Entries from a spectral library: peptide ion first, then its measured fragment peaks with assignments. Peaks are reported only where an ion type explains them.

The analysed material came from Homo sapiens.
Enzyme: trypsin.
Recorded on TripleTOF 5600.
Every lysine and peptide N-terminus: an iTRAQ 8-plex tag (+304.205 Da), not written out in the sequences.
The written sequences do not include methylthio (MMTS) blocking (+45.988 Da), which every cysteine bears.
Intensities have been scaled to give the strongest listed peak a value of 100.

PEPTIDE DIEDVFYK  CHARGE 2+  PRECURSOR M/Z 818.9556
420.237	34	b1
451.318	12	y1
505.332	2	a2
614.378	7	y2
662.359	5	b3
761.455	5	y3
777.386	18	b4
860.514	9	y4
876.469	6	b5
1023.537	5	b6
1636.893	100	p
Match confidence: 99%

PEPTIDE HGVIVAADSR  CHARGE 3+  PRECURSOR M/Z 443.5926
110.072	62	immonium H
175.119	14	y1
185.167	9	internal VI-CO
213.160	5	internal VI
245.124	12	y2-NH3
262.151	100	y2
305.211	11	cleaved tag
448.211	7	y4
471.297	7	a2
499.293	39	b2
519.252	23	y5
570.358	6	a3
598.357	21	b3
618.319	27	y6
711.453	9	b4
731.402	15	y7
Match confidence: 99%

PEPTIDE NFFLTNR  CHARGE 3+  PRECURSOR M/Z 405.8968
158.093	15	y1-NH3
175.121	33	y1
272.140	17	y2-NH3
390.205	36	y3
419.252	100	b1
503.293	65	y4
538.331	28	a2
566.320	36	b2
650.354	17	y5
Match confidence: 99%

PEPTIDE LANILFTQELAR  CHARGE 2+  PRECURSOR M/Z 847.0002
175.119	8	y1
229.127	2	y2-NH3
305.213	7	cleaved tag
359.240	4	y3
390.302	6	a1
418.295	28	b1
488.285	2	y4
489.334	6	b2
603.376	9	b3
716.458	4	b4
829.548	4	b5
837.997	2	p-H2O 2+
864.464	6	y7
976.627	2	b6
977.533	6	y8
1090.643	2	y9
1187.657	2	y10-NH3
1204.673	9	y10
1275.712	14	y11
1692.993	100	p
Match confidence: 99%